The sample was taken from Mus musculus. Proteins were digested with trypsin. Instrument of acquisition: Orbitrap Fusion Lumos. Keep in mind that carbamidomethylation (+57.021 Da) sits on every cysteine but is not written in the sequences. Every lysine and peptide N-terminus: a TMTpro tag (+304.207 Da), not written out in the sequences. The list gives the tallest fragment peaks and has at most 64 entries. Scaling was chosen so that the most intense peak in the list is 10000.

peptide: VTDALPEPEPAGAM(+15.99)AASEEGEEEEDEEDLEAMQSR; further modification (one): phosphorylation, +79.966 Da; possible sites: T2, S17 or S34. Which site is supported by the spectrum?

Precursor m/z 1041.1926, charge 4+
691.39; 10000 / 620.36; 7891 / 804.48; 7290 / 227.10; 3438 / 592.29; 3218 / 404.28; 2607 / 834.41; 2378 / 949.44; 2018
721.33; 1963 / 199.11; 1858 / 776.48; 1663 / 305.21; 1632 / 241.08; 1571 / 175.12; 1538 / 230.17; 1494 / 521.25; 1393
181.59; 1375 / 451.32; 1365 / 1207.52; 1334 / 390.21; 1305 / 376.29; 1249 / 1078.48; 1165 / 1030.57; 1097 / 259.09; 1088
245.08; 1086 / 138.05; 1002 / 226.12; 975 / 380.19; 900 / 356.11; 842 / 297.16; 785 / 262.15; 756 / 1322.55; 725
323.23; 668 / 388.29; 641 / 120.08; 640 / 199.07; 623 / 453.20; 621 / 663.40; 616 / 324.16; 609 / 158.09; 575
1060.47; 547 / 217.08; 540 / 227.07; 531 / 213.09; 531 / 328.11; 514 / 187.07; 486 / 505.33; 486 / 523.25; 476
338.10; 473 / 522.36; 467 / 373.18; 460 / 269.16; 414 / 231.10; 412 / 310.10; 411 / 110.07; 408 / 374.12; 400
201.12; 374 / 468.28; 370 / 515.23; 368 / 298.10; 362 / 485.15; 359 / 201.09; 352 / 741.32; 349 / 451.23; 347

The residue carrying it is S17: VTDALPEPEPAGAM(+15.99)AAS(+79.97)EEGEEEEDEEDLEAMQSR. ion(s): b3 at 620.36, b4 at 691.39 and b5 at 804.48 | fits: S17 | does not fit: T2. Localization to S17 is in line with y5 at 592.29, y7 at 834.41 and y8 at 949.44; localization to S34 is not.

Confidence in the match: very high, 99%
Peak annotations: y1-NH3 at 158.09; y1 at 175.12; internal DA at 187.07; internal TD-H2O at 199.07; internal PE-CO at 199.11; internal EA at 201.09; internal TD at 217.08; internal PAG at 226.12; internal ED-H2O at 227.07; internal PE at 227.10; internal EE-CO at 231.10; internal EE-H2O at 241.08; internal ED at 245.08; internal EE at 259.09; y2 at 262.15; internal PAGA at 297.16; tag ion at 305.21; internal PEP at 324.16; internal EED-H2O at 356.11; y3-NH3 at 373.18; internal EED at 374.12; a1 at 376.29; y3 at 390.21; b1 at 404.28; internal PEPE at 453.20; b2 at 505.33; internal PAGAM(+15.99)A at 515.23; y4 at 521.25; internal PEPAGA at 523.25; y5 at 592.29; b3 at 620.36; a4 at 663.40; b4 at 691.39; y6 at 721.33; a5 at 776.48; b5 at 804.48; y7 at 834.41; y8 at 949.44; b7 at 1030.57; y9-H2O at 1060.47; y9 at 1078.48; y10 at 1207.52; y11 at 1322.55